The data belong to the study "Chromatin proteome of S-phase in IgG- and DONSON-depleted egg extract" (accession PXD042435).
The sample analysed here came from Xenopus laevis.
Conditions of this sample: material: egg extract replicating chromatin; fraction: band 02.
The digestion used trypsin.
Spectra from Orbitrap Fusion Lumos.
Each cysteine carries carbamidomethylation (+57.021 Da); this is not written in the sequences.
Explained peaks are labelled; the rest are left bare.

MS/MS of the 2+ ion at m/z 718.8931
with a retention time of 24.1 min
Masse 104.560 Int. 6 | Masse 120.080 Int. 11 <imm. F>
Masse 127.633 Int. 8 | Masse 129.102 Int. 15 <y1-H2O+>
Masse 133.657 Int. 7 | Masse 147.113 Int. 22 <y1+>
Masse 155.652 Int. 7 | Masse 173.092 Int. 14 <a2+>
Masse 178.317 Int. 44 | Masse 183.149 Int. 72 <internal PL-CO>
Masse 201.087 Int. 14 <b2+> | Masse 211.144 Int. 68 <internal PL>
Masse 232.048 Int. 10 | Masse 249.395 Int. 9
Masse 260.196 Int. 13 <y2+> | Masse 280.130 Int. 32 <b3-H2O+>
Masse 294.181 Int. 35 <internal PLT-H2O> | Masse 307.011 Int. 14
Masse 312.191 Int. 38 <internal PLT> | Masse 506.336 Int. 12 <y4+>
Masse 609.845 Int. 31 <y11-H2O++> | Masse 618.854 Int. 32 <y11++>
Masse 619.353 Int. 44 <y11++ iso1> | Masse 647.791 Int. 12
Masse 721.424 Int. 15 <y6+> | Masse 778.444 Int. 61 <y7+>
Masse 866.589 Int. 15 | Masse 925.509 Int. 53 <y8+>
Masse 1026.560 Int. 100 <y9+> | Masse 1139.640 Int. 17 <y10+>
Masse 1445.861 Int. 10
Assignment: EAPLTFGSQFVLK - 99%
Modified residues: none | Formula: C68H105N15O19 | Theoretical neutral mass: 1435.7711 Da | Precursor mass error: +0.4 ppm | Share of listed intensity explained: 83% | Cleavages seen: 9 of 12 | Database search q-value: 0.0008 | Measured neutral mass: 1435.772 Da | Order taken from the database: E1-A2, S8-Q9, F10-V11